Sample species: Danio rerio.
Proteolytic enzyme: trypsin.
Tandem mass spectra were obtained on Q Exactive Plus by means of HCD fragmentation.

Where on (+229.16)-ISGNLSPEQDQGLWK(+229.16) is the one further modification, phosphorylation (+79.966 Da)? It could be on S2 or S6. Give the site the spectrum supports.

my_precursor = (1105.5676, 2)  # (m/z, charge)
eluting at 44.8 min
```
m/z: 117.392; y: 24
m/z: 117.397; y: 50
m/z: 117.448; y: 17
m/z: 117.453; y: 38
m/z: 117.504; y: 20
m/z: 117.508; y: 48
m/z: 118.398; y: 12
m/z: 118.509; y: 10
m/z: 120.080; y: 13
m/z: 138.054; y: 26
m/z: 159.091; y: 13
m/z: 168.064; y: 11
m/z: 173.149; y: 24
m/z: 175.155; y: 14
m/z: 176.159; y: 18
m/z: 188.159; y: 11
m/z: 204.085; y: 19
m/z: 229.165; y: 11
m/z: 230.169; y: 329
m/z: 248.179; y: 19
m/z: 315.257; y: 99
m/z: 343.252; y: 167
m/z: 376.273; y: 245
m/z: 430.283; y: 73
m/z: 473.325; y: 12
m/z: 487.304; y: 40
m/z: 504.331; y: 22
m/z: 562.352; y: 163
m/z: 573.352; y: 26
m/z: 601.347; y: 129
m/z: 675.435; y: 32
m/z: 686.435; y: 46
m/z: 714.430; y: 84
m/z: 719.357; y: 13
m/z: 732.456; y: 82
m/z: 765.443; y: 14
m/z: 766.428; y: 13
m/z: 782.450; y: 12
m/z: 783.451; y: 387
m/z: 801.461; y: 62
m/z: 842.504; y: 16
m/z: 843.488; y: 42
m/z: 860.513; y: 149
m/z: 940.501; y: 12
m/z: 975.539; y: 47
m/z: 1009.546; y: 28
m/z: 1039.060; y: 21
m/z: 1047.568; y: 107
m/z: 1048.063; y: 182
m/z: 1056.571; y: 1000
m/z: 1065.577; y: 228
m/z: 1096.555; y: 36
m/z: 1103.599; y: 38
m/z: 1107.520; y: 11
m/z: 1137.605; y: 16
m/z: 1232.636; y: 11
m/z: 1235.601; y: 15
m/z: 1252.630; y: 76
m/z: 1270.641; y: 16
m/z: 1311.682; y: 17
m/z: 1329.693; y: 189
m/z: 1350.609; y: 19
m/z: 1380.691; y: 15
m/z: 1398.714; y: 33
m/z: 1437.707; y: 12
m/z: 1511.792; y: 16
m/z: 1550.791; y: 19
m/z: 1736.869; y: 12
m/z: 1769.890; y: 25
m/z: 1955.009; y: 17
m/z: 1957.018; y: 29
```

The peptide is (+229.16)-ISGNLS(+79.97)PEQDQGLWK(+229.16); the site is S6. What is seen for b2 at 430.283, b4 at 601.347 and b5 at 714.430 fits S6 and does not fit S2.

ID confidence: 99%
Fragment assignments:
- 1056.571: parent-H3PO4²⁺
- 783.451: b6-H3PO4
- 230.169: cleaved tag
- 376.273: y1
- 1329.693: y9
- 343.252: b1
- 562.352: y2
- 860.513: y5
- 601.347: b4
- 315.257: a1
- 714.430: b5
- 732.456: y4
- 1252.630: b10-H3PO4
- 430.283: b2
- 975.539: y6
- 686.435: a5
- 843.488: y5-NH3
- 487.304: b3
- 1103.599: y7
- 1096.555: parent-H2O²⁺
- 1398.714: y10-H3PO4
- 675.435: y3
- 1009.546: b8-H3PO4
- 573.352: a4
- 1769.890: y14-H3PO4
- 1350.609: b10
- 1550.791: b13-H3PO4
- 1311.682: y9-H2O
- 1137.605: b9-H3PO4
- 1511.792: y11-H3PO4
- 1380.691: b11-H3PO4
- 159.091: imm(W)
- 1736.869: b14-H3PO4
- 1437.707: b12-H3PO4
- 1232.636: y8
- 1107.520: b8